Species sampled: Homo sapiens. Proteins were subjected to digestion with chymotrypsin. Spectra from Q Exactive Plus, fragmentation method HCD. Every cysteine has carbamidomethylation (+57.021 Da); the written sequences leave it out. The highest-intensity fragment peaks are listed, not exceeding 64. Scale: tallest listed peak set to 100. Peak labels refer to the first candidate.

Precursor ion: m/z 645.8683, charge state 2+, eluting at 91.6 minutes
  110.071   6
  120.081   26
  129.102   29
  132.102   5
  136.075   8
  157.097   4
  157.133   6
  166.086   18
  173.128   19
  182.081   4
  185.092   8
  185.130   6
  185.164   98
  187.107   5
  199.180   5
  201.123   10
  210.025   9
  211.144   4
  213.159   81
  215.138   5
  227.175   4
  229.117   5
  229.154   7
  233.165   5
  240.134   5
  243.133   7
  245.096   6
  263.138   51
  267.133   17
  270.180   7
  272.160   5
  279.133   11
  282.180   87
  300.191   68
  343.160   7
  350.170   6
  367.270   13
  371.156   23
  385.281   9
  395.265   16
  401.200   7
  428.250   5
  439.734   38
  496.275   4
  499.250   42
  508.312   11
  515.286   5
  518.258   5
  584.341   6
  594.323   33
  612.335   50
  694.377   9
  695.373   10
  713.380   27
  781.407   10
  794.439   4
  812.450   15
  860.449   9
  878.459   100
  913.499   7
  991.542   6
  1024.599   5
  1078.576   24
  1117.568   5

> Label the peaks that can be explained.
| m/z | ion |
|---|---|
| 120.081 | immonium F |
| 157.097 | PS-CO internal |
| 166.086 | y1 |
| 173.128 | SL-CO internal |
| 185.092 | PS internal |
| 185.164 | a2 |
| 187.107 | VS internal |
| 201.123 | SL internal |
| 211.144 | LP internal |
| 213.159 | b2 |
| 215.138 | IT internal |
| 267.133 | y2 |
| 282.180 | b3-H2O |
| 300.191 | b3 |
| 371.156 | PSGE internal |
| 395.265 | b4-H2O |
| 428.250 | GEKI internal |
| 439.734 | y8 2+ |
| 496.275 | y9 2+ |
| 499.250 | PSGEK internal |
| 508.312 | y4 |
| 612.335 | PSGEKI internal |
| 694.377 | y6 |
| 781.407 | y7 |
| 860.449 | y8-H2O |
| 878.459 | y8 |
| 991.542 | y9 |
| 1024.599 | b10 |
| 1078.576 | y10 |

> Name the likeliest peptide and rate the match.
LVSLPSGEKITF - almost certain

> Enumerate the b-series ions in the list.
b2, b3 and b10.

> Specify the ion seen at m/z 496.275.
m/z 496.275 corresponds to y9 2+, i.e. the last 9 residues (LPSGEKITF), charge 2+.